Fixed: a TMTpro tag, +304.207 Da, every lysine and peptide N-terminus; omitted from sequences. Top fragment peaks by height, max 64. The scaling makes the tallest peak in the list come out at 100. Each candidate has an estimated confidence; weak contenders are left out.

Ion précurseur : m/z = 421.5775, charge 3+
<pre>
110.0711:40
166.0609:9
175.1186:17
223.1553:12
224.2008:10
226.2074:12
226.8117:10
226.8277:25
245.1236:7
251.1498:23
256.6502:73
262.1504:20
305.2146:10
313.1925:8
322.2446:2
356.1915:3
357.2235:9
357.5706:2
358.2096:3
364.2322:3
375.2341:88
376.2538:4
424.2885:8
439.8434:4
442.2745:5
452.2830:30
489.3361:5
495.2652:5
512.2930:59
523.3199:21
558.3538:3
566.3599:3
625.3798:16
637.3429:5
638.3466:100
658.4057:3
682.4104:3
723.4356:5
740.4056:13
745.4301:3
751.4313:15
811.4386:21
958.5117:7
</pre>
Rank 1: FADIHLSR (confident)
Molecular formula: C51[13C]7H92N14[15N]2O15
Theoretical neutral mass: 1261.7104 Da
Mass error: +0.2 ppm
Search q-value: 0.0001
Neutral mass: 1261.711 Da
Peak identities: imm. H = 110.0711, y1 = 175.1186, internal-IH-CO = 223.1553, y2-NH3 = 245.1236, internal-IH = 251.1498, y4 2+ = 256.6502, y2 = 262.1504, intact tag = 305.2146, y5 2+ = 313.1925, y3-H2O = 357.2235, y3-NH3 = 358.2096, internal-IHL = 364.2322, y3 = 375.2341, a1 = 424.2885, b1 = 452.2830, y4-NH3 = 495.2652, y4 = 512.2930, b2 = 523.3199, y5 = 625.3798, b3 = 638.3466, a4 = 723.4356, y6 = 740.4056, b4 = 751.4313, y7 = 811.4386

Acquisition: Cleaved with trypsin. MS/MS acquired on Orbitrap Fusion Lumos.